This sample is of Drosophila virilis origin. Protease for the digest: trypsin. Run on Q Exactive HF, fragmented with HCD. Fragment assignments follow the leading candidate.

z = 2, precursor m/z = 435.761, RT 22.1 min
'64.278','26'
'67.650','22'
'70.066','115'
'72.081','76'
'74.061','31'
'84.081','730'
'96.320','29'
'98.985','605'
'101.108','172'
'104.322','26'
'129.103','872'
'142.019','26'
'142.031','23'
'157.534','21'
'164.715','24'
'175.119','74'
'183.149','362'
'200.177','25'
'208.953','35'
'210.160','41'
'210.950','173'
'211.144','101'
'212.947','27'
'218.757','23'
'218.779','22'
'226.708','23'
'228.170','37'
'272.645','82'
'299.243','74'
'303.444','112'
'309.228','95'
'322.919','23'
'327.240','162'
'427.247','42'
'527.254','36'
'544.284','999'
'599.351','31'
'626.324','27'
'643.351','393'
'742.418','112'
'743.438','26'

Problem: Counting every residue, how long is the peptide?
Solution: 8 residues.

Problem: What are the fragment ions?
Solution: y1 at 175.12, y5 at 544.28, y5^2 at 272.65, y6 at 643.35, y7 at 742.42, b2 at 228.17, b3 at 327.24, y5-17 at 527.25, y6-17 at 626.32, b2-18 at 210.16, b2-17 at 211.14, b3-18 at 309.23, a1 at 101.11, a2 at 200.18, a3 at 299.24, parent-17^2 at 427.25, imm(P) at 70.07, imm(V) at 72.08, imm(K-17) at 84.08

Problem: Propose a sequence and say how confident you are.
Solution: KVVPSANR
How sure: 0.98
Not ruled out: -

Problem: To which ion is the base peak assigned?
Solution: The peak at m/z 544.284 belongs to y5, i.e. the last 5 residues (PSANR), charge 1+.

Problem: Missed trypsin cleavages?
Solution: Uncut after K1; total 1.

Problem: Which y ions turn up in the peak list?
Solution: y1, y5, y6 and y7.